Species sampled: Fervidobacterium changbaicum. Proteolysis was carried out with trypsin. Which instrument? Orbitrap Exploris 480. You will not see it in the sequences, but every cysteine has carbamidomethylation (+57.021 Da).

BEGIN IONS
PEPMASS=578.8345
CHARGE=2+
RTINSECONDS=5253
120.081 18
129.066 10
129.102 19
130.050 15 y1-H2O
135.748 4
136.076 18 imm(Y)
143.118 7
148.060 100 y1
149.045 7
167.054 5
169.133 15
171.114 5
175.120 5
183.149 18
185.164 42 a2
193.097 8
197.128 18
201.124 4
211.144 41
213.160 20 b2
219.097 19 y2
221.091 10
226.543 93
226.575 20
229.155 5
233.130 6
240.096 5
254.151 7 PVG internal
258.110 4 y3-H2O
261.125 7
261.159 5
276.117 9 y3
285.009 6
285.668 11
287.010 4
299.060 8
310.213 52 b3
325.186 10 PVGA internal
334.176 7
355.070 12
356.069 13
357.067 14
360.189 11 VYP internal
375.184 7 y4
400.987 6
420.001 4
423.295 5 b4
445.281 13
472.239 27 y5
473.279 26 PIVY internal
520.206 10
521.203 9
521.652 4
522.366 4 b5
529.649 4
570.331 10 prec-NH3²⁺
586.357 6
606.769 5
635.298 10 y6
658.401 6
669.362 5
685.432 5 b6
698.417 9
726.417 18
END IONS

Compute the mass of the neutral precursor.
By the relation M = (m/z − 1.00728) × 2, M is 1155.654 Da.

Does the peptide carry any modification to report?
No, none.

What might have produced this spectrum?
IVPIVYPVGAE
Certainty: 99%

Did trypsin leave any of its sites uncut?
No missed cleavages.

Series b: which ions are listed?
b2, b3, b4, b5 and b6.

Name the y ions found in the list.
y1, y2, y3, y4, y5 and y6.

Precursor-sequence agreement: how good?
With a calculated m/z of 578.8343, the error comes to +0.4 ppm.